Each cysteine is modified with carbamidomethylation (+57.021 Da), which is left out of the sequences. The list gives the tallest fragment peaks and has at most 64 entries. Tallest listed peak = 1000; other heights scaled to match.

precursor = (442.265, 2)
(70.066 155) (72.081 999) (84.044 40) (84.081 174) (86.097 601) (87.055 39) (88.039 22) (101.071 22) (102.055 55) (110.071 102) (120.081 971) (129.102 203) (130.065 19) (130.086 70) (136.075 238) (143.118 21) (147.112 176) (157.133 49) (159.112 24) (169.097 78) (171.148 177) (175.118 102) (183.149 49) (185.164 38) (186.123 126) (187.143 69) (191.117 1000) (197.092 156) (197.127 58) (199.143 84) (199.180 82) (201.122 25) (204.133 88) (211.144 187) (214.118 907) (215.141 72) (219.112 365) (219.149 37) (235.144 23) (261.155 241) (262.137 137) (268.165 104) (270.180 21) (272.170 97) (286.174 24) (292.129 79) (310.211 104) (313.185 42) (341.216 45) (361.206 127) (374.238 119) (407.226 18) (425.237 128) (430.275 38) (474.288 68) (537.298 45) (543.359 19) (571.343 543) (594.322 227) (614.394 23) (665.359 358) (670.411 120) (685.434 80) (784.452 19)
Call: VNVPLVDK
Estimated probability: 0.99
Elemental formula: C40H70N10O12
Calculated monoisotopic mass: 882.5175 Da
Matched intensity: 50%
Bond coverage: 7 of 7
Source protein: CLIP domain-containing serine protease (100114471, A0A7M6UD36)
Location: 288-295
Protein's organism: Nasonia vitripennis
Measured neutral mass: 882.515 Da
Ion assignments: {"immonium V": 72.081, "b2": 214.118, "immonium L/I": 86.097, "y5": 571.343, "y1-18": 129.102, "int. PL": 211.144, "y1": 147.112, "immonium K-17": 84.081, "b2-17": 197.092, "immonium P": 70.066, "y2": 262.137, "int. PLVD": 425.237, "y3": 361.206, "a2": 186.123, "y6": 670.411, "int. VPL": 310.211, "y1-17": 130.086, "y4": 474.288, "int. VP": 197.127, "int. PL-28": 183.149, "b3": 313.185, "immonium N": 87.055, "y5^2+": 286.174, "immonium D": 88.039, "y7": 784.452}
Probably co-isolated: VVAAIGVVR (2+), giving y1 175.118, b2 199.143, b3 270.180, b4 341.216, y4 430.275, y5 543.359, y6 614.394, y7 685.434

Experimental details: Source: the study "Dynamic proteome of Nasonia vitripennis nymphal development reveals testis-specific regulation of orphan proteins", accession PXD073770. Taxonomy: Nasonia vitripennis. Digestion enzyme: trypsin. The instrument used was Q Exactive HF.